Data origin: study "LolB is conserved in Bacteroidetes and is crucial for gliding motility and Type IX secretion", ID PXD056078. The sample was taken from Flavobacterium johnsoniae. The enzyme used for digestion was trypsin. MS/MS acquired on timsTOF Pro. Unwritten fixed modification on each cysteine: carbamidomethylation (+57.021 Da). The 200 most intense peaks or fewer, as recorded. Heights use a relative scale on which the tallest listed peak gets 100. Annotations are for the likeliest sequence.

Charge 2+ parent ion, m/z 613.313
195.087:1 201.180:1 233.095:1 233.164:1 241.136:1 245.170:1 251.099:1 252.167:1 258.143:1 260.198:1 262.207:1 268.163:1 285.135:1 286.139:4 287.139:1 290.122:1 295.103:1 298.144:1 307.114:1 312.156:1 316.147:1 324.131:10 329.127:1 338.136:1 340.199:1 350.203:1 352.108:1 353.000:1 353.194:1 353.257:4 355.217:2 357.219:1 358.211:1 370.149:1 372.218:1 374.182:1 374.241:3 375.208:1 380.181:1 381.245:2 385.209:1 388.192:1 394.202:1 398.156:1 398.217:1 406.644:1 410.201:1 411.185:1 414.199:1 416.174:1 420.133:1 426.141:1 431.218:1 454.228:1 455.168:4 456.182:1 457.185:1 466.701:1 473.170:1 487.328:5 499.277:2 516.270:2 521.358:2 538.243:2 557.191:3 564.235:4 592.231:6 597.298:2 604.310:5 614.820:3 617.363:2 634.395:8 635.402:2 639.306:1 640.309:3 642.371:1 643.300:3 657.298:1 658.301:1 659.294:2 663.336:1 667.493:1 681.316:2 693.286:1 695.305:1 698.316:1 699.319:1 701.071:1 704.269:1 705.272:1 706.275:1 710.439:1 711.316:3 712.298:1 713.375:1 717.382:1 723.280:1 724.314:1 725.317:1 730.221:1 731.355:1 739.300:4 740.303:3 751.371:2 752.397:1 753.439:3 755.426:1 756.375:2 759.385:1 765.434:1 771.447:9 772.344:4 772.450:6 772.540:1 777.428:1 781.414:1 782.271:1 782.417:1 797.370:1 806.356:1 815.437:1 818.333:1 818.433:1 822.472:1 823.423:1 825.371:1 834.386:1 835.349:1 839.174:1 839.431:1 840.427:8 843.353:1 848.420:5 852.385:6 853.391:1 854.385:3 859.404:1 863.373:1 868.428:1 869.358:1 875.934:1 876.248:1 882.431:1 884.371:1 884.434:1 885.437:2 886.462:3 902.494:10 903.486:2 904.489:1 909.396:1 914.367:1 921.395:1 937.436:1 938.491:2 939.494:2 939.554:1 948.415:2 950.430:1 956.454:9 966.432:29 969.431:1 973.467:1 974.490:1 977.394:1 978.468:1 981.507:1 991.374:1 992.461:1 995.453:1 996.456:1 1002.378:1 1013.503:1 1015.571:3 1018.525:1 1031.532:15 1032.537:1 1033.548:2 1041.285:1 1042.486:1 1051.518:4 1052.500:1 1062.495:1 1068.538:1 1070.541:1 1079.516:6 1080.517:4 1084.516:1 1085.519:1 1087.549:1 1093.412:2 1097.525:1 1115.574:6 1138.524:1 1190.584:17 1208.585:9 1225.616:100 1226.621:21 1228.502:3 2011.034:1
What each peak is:
  1225.616 p
  966.432 b8
  1226.621 p 13C
  1031.532 y8
  902.494 y7
  324.131 b3
  771.447 y6
  634.395 y5
  592.231 b5
  852.385 b7
  772.450 y6 13C
  1079.516 b9
  604.310 p-H2O 2+
  487.328 y4
  455.168 b4
  1051.518 a9
  564.235 a5
  739.300 b6
  1080.517 b9 13C
  740.303 b6 13C
  374.241 y3
  516.270 y8 2+
  635.402 y5 13C
  948.415 b8-H2O
  617.363 y5-NH3
  357.219 y3-NH3
  260.198 y2
  416.174 int MHF
  853.391 b7 13C
  370.149 b6 2+
  195.087 b2
  1032.537 y8 13C
  398.217 int HFL
  1062.495 b9-NH3
Rank 1: GHEMHFLNIK, almost certain
Modifications: none
Chemical formula: C55H84N16O14S
Theoretical neutral mass: 1224.6074 Da
Explained intensity: 56%
Bonds covered: 8 of 9
Neutral mass: 1224.611 Da